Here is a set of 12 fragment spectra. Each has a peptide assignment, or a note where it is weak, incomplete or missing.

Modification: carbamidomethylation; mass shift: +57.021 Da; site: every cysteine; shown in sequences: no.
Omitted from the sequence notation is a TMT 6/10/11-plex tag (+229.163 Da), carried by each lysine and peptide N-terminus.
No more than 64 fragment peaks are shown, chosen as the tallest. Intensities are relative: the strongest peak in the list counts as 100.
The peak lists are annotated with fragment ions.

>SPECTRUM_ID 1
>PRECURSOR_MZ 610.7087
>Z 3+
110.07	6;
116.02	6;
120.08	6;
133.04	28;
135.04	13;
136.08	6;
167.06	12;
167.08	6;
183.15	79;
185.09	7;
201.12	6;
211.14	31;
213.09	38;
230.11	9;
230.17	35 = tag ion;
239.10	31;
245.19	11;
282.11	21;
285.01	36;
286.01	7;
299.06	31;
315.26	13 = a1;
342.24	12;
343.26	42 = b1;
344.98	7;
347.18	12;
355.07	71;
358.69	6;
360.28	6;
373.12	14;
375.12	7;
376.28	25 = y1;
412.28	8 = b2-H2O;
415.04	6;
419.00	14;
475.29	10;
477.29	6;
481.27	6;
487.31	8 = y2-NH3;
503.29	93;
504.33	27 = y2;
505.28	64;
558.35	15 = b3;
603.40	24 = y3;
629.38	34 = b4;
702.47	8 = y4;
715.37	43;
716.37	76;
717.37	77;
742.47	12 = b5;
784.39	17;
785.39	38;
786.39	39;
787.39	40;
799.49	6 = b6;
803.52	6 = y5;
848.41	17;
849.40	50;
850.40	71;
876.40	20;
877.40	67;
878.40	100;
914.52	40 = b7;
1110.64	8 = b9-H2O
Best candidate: LSQALGN[Deamidated]ITVVQK 0.99
Formula: C76[13C]8H146N18[15N]2O24; From protein: ATP-dependent (S)-NAD(P)H-hydrate dehydratase (Naxd, Q9CZ42)

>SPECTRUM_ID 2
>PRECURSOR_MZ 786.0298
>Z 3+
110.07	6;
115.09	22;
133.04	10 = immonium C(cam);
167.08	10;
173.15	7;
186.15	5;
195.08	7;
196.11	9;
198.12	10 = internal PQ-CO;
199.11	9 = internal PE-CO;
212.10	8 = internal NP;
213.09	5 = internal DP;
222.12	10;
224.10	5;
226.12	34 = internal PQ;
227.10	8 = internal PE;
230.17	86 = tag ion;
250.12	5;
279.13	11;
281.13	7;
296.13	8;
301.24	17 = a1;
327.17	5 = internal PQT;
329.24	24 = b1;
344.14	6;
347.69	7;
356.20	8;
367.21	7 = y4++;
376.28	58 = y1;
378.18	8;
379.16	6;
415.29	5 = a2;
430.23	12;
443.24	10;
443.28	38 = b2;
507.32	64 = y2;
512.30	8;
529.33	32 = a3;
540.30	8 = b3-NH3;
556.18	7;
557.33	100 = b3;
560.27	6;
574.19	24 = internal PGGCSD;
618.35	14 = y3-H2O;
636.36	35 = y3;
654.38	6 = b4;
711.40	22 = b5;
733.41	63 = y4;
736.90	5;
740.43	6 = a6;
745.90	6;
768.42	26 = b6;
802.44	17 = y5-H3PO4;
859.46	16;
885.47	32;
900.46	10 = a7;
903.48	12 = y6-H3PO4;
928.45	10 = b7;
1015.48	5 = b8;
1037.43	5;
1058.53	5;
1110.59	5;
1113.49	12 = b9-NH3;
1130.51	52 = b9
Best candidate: VNNPGGCSDPQTS[Phospho]PEMK 0.95
Formula: C88[13C]8H157N24[15N]2O36PS2; From protein: E3 ubiquitin-protein ligase makorin-2 (Mkrn2, Q9ERV1)

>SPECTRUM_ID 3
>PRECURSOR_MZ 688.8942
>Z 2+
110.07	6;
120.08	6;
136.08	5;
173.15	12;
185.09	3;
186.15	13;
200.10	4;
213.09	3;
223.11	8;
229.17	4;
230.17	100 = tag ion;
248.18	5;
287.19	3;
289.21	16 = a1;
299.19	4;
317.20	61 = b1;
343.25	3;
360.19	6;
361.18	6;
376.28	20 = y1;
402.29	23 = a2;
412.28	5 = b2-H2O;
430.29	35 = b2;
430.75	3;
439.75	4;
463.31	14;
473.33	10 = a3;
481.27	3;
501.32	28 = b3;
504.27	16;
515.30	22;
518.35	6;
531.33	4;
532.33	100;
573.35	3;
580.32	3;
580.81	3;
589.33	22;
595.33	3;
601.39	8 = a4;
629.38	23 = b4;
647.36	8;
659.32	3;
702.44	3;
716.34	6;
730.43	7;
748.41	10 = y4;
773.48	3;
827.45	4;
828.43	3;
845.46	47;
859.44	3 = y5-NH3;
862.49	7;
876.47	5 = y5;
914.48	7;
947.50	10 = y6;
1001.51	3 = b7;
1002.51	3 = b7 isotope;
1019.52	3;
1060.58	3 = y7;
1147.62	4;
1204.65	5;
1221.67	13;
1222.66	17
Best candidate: SLAQNEQ[Deamidated]K 0.85 / SLAQN[Deamidated]EQK 0.15
The peaks do not settle the modification site.
Formula: C53[13C]8H103N13[15N]2O20

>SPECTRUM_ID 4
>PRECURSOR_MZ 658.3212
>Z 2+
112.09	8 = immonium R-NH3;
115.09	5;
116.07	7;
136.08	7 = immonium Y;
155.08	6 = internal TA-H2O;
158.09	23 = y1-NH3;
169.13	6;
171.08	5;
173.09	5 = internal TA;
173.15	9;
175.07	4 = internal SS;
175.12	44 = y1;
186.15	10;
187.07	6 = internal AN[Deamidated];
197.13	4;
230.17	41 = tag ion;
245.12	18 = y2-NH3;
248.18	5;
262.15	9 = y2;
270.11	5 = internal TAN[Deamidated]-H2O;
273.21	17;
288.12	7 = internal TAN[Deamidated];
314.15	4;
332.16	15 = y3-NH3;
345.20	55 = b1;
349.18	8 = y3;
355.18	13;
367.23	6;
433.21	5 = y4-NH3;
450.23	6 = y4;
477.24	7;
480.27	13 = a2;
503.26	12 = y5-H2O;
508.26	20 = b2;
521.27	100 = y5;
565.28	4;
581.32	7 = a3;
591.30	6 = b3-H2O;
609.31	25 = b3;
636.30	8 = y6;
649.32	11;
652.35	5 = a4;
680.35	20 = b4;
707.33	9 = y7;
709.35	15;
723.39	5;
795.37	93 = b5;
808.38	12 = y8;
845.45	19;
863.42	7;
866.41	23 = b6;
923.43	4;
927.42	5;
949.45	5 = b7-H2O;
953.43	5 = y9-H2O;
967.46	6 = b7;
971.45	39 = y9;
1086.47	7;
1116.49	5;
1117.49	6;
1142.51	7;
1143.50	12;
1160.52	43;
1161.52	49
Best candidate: N[Deamidated]YTAN[Deamidated]ATSSR 0.99
Formula: C51[13C]4H87N14[15N]O22; From protein: CD82 antigen (Cd82, P40237)

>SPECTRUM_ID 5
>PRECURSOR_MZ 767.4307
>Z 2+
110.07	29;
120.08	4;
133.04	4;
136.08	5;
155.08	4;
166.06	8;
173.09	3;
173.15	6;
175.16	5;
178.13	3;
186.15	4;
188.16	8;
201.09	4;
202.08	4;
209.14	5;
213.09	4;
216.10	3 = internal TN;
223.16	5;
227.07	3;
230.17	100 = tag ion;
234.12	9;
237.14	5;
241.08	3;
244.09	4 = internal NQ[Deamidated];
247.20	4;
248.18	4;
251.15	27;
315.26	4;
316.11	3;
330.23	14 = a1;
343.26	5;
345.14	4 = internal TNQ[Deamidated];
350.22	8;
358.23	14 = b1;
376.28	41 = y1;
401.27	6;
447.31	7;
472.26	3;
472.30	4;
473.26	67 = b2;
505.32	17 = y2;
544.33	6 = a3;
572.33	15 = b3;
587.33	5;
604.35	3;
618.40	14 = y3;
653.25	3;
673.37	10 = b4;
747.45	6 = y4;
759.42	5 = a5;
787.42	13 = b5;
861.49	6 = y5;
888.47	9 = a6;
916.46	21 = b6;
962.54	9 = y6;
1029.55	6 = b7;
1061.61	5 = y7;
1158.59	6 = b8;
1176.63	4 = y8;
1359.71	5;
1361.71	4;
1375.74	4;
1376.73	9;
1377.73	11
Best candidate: QN[Deamidated]VTNQ[Deamidated]LEK 0.99
Formula: C60[13C]8H114N14[15N]2O23; From protein: Glycosyltransferase 8 domain-containing protein 1 (Glt8d1, Q6NSU3)

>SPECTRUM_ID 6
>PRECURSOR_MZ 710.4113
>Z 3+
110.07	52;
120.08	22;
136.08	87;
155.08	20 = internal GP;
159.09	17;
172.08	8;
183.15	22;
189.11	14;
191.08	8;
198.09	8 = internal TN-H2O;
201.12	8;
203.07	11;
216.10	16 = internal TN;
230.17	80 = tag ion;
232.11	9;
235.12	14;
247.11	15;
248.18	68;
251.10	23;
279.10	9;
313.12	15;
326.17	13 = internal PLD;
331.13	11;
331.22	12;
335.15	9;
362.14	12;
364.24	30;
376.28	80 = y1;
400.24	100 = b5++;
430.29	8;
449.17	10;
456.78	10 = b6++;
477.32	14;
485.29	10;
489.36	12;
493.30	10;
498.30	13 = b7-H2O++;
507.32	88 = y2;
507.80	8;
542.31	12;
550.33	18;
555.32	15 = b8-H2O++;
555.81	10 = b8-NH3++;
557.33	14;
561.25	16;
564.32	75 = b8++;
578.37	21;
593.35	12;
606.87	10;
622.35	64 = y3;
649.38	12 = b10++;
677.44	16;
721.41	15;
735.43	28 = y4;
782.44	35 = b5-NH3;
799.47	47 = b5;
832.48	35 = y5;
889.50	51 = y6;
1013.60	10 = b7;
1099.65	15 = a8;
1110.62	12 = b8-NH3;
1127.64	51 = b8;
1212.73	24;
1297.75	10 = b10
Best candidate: ARLNN[Deamidated]ITNIGPLDMK 0.75 / ARLN[Deamidated]NITNIGPLDMK 0.20
The peaks do not settle the modification site.
From protein: Transmembrane protein 106B (Tmem106b, Q80X71)

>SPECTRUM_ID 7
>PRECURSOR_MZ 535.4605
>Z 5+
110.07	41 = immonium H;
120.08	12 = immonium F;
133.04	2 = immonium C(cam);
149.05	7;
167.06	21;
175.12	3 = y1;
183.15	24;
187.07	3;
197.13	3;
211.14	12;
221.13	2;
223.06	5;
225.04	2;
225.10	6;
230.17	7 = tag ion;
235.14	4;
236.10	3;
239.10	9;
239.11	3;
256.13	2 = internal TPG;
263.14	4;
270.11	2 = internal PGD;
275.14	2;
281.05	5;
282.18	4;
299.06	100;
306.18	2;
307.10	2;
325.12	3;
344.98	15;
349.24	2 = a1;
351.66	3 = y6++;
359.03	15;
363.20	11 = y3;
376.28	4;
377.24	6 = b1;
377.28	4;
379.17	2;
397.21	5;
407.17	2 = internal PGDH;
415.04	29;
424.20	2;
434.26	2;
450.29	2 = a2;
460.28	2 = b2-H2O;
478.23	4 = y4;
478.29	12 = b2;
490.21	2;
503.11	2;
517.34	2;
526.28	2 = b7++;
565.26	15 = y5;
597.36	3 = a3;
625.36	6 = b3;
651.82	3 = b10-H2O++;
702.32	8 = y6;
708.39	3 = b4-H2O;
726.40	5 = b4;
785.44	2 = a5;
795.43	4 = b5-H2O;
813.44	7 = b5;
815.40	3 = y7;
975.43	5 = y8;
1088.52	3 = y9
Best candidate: FTFTSHTPGDHQICLHSN[Deamidated]STR 0.99
Formula: C112[13C]4H174N33[15N]O37S; From protein: Transmembrane emp24 domain-containing protein 4 (Tmed4, Q8R1V4)

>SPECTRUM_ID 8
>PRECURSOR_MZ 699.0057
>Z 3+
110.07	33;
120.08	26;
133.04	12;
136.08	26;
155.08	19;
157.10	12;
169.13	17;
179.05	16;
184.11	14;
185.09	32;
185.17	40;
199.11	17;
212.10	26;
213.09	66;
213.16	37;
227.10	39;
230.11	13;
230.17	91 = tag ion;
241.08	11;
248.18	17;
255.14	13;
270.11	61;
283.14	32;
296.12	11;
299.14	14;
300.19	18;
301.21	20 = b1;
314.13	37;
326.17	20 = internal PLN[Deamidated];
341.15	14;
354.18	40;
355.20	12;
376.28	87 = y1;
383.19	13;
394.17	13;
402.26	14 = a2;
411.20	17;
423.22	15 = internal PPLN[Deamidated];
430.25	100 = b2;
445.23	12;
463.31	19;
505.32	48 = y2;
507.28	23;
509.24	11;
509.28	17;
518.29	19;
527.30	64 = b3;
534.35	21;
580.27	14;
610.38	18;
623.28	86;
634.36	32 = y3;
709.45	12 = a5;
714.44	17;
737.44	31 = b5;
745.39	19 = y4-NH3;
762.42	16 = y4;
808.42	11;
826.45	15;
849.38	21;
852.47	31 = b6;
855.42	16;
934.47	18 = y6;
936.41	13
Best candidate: AEPPLN[Deamidated]AS[Phospho]AGDQEEK 0.99
Formula: C80[13C]8H142N19[15N]2O35P; From protein: Hypoxia up-regulated protein 1 (Hyou1, Q9JKR6)

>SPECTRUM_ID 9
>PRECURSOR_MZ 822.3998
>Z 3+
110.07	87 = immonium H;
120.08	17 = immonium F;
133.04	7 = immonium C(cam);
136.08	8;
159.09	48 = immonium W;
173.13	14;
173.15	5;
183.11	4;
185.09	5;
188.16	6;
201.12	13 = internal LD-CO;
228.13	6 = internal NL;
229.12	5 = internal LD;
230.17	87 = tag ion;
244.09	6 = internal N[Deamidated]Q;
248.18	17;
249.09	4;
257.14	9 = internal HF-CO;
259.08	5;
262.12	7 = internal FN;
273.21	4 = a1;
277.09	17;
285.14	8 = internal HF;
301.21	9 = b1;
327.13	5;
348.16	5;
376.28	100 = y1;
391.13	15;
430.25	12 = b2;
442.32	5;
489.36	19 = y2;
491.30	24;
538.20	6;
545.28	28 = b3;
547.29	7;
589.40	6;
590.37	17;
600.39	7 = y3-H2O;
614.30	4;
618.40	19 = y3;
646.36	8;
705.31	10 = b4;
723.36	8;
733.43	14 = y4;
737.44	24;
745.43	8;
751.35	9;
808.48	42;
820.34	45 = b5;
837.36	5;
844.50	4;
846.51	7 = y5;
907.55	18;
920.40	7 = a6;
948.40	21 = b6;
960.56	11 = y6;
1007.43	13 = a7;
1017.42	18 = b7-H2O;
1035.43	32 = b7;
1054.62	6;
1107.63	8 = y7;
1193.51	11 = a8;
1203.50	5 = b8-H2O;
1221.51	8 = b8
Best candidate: AEDCN[Deamidated]QSWHFNLDEIK 0.98
Formula: C102[13C]8H163N25[15N]2O35S

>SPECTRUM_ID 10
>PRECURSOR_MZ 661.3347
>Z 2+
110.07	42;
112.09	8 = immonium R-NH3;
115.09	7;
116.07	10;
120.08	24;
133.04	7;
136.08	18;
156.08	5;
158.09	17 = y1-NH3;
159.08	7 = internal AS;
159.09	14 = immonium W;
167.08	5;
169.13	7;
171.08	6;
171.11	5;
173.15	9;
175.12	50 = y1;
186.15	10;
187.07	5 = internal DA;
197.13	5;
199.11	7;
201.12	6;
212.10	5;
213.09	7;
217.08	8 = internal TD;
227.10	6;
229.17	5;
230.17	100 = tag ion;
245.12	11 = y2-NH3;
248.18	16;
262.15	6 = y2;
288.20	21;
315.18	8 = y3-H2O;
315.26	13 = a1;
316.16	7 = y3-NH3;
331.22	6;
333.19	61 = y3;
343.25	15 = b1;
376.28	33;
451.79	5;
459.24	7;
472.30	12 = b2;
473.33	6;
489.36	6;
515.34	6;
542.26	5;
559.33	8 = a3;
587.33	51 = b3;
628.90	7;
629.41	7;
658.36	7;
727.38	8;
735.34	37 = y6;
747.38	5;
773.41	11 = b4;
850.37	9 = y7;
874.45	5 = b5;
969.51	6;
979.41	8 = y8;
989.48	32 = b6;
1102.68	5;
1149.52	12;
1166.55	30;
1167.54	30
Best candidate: LEN[Deamidated]WTDASR 0.99
Formula: C54[13C]4H89N14[15N]O20; From protein: Prostaglandin F2 receptor negative regulator (Ptgfrn, Q9WV91)

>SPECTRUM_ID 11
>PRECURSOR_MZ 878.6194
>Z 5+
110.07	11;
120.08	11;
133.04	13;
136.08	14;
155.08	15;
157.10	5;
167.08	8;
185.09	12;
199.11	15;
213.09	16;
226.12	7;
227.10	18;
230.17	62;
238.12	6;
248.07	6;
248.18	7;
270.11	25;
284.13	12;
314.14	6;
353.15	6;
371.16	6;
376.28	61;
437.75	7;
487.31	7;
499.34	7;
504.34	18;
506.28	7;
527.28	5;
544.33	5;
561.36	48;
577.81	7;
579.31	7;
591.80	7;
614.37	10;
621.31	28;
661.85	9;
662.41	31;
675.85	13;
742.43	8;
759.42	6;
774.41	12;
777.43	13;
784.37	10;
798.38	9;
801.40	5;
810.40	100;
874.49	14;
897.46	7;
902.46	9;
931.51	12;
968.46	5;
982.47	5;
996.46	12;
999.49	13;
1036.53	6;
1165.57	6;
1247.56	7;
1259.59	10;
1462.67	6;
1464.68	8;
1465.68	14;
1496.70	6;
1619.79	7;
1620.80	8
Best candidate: unassigned

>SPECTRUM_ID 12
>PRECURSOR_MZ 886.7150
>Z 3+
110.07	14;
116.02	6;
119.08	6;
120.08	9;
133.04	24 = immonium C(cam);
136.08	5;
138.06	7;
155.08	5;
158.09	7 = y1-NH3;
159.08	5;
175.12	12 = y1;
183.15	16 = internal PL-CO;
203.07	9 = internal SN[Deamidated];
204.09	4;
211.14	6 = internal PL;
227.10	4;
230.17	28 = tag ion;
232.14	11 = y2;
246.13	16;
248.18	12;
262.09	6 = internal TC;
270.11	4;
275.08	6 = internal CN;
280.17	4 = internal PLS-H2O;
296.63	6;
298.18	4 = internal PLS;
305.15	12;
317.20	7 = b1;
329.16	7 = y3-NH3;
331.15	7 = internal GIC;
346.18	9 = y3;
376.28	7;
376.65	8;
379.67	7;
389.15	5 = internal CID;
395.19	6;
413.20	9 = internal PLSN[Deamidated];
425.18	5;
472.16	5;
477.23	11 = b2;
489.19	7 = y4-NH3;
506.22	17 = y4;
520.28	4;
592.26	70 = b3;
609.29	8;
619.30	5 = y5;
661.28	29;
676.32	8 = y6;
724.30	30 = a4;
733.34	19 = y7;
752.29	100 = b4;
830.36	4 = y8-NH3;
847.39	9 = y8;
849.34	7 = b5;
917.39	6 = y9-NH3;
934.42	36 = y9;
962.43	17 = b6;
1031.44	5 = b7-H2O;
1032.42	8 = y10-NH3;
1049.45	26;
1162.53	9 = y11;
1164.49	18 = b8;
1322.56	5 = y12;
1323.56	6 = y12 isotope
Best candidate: SCDCPLSN[Deamidated]ATCIDSNGGICNGR 0.99
Formula: C99[13C]4H169N32[15N]O41S4; From protein: Integrin beta-4 (Itgb4, A2A863)

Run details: Organism(s): Mus musculus.